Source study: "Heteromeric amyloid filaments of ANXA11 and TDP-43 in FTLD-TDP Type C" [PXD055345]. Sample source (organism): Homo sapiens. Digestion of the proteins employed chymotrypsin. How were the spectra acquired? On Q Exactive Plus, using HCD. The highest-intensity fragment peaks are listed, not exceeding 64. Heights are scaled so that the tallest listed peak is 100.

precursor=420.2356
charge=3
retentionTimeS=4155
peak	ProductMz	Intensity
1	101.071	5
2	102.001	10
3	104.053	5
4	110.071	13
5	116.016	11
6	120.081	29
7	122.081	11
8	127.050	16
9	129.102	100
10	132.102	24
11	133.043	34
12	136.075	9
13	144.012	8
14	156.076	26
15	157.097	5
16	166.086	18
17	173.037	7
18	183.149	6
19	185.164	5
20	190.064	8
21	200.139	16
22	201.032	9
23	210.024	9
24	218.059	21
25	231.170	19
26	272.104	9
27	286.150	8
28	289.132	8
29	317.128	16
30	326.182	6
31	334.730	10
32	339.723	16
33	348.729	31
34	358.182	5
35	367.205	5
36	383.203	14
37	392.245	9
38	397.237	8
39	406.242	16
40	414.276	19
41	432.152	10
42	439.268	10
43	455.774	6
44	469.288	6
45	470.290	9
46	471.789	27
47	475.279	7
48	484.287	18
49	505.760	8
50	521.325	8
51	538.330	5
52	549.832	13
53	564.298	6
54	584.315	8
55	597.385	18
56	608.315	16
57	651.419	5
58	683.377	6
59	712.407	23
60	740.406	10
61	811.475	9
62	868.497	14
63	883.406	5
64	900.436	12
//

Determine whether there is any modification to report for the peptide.
Yes, the peptide has carbamidomethylation on C1.

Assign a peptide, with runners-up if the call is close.
C(cam)GVDARGIAKVL (confidence 0.99)

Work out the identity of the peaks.
132.102 y1, 133.043 a1, 190.064 a2, 218.059 b2, 231.170 y2, 289.132 a3, 317.128 b3, 414.276 y8(2+), 432.152 b4, 471.789 y9(2+), 505.760 b10-18(2+), 521.325 y10(2+), 549.832 y11(2+), 564.298 b11(2+), 883.406 b9-17, 900.436 b9

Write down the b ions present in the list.
b2, b3, b4, b9 and b11.

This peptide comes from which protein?
Protein kinase C epsilon type (PRKCE, Q02156), residues 292 to 303.

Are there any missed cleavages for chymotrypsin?
Zero missed sites.

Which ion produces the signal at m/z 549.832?
m/z 549.832 is identified as y11(2+), representing the last 11 residues (GVDARGIAKVL), charge 2+.